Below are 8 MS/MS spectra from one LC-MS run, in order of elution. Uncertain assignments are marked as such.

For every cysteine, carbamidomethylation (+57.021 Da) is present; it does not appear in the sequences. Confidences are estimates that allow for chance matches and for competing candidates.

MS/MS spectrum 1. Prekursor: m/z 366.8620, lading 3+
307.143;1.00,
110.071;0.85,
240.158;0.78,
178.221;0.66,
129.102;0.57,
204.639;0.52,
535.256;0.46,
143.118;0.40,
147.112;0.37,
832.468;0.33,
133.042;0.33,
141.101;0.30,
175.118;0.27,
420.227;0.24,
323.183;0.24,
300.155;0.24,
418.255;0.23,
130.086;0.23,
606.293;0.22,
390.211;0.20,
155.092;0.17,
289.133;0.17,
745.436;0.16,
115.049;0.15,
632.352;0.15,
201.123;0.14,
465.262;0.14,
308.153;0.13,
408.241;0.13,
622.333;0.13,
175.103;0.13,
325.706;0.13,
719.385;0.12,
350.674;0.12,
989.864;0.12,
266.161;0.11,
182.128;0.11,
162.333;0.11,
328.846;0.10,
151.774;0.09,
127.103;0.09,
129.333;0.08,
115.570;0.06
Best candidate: HK(+114.04)LADICK, probability 99%
Elemental formula: C46H79N15O14S; Bond coverage: 6 of 7
Peak identities:
307.143 → y2+
110.071 → imm. H
129.102 → y1-H2O+
535.256 → y4+
147.112 → y1+
133.042 → imm. C(cam)
420.227 → y3+
300.155 → int(LAD)
130.086 → y1-NH3+
606.293 → y5+
289.133 → y2-H2O+
719.385 → y6+

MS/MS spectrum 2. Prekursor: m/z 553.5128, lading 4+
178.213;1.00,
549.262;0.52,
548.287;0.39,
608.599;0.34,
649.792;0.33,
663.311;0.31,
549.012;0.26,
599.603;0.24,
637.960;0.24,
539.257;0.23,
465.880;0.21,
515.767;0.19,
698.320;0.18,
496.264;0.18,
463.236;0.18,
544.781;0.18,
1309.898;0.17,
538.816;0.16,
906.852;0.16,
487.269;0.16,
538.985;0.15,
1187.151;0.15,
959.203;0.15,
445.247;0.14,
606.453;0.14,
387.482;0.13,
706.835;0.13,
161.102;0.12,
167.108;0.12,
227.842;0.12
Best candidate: K(+114.04)KCPSTHSEELHDCIQK, probability 55%; alternatively KK(+114.04)CPSTHSEELHDCIQK, probability 35%
Peak identities under the best match:
549.262 → precursor-NH3++++
548.287 → y4+
608.599 → b14+++
649.792 → b10++
663.311 → y5+
549.012 → precursor-H2O++++
465.880 → y11+++
698.320 → y11++

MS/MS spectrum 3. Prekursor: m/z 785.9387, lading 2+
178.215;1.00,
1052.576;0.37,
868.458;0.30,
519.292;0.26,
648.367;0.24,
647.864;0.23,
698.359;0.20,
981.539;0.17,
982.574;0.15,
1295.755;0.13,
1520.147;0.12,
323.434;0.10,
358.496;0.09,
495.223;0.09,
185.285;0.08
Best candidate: YLK(+114.04)ALGIHQTGQK, probability 90%
Elemental formula: C70H115N21O20; Bond coverage: 5 of 12
Peak identities:
1052.576 → y10+
868.458 → y8+
519.292 → b3+
648.367 → y11++ isotope
647.864 → y11++
698.359 → y6+
981.539 → y9+

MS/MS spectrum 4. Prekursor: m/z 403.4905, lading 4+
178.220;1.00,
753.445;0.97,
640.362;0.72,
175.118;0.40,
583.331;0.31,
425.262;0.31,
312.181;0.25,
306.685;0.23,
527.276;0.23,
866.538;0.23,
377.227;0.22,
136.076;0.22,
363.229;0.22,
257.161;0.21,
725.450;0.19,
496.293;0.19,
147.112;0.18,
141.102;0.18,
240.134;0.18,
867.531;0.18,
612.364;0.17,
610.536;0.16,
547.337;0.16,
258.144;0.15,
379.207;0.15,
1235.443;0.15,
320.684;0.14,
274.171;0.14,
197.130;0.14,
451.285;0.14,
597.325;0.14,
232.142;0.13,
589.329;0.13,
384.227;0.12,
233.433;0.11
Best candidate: ICRPLLIVEK(+114.04)QK, probability 90%
Elemental formula: C71H127N21O19S; Bond coverage: 4 of 11
Peak identities:
753.445 → b6+
640.362 → b5+
527.276 → b4+
377.227 → b6++
257.161 → y2-H2O+
725.450 → a6+
147.112 → y1+
612.364 → a5+
258.144 → y2-NH3+
320.684 → b5++

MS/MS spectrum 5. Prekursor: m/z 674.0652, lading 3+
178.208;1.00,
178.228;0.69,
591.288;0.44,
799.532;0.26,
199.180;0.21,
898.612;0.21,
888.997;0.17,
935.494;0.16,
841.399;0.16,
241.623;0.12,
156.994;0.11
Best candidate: LLQVGEEGPQAVAK(+114.04)LLIK, probability 55%; alternatively LLQVGEEGPQAVAKLLIK(+114.04), probability 5%; alternatively none of these, probability 40%
Peak identities under the best match:
799.532 → y6+
199.180 → a2+
898.612 → y7+
888.997 → y16-NH3++

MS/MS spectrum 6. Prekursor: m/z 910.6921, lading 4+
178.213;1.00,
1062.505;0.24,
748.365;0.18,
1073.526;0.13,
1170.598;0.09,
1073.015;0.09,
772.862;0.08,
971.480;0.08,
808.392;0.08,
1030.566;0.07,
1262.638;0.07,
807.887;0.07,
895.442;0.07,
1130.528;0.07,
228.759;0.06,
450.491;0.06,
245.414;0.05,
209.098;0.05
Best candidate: DK(+114.04)DGKSPLDGAM(+15.99)VVAASSVQGFSTVWQGLECAAK, probability 30%; alternatively DKDGK(+114.04)SPLDGAM(+15.99)VVAASSVQGFSTVWQGLECAAK, probability 30%; alternatively none of these, probability 40%
Peak identities under the best match:
1062.505 → y9+
748.365 → y7+
971.480 → b19-NH3++
808.392 → b15++ isotope
1262.638 → y11+
807.887 → b15++

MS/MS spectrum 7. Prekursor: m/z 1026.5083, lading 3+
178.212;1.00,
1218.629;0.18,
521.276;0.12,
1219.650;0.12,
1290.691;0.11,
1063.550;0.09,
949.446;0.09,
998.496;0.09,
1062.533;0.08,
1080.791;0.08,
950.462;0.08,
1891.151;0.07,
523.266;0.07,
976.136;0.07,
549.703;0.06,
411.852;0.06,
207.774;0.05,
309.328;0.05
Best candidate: VGEK(+114.04)SACSLESNLEGLAGVLEADLPNYK, probability 60%; alternatively none of these, probability 40%
Peak identities:
1218.629 → y11+
521.276 → y4+
949.446 → y8+
1062.533 → y9+
523.266 → y9-NH3++

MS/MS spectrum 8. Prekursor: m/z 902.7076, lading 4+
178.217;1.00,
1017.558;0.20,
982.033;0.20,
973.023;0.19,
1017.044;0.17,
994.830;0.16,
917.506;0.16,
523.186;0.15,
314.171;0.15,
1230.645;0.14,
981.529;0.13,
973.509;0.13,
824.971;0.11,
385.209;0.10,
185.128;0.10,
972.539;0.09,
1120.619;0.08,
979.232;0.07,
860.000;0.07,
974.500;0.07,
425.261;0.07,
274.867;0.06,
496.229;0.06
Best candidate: ALEALEPM(+15.99)YDPDTLAQDANAAQQELK(+114.04)LLLHR, probability 90%
Elemental formula: C156H251N43O53S; Bond coverage: 8 of 30
Peak identities:
982.033 → y16++ isotope
973.023 → y16-NH3++
1017.044 → y17++
917.506 → y15++
523.186 → int(PM(+15.99)YD)
314.171 → b3+
981.529 → y16++
385.209 → b4+
185.128 → b2+
972.539 → y16-H2O++
860.000 → y14++
425.261 → y3+

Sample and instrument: Biological source: Homo sapiens. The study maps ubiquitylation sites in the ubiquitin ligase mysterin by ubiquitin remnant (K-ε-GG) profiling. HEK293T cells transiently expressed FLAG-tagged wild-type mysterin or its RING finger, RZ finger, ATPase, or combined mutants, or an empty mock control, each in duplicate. Conditions of this sample: strain: HEK293T; material: cells; genotype: mysterin RING finger mutant (H4014N) overexpression; extract: K-ε-GG ubiquitin remnant peptide enrichment. Peptides were generated by digestion with trypsin. Spectra were recorded on Orbitrap Fusion Lumos using HCD fragmentation.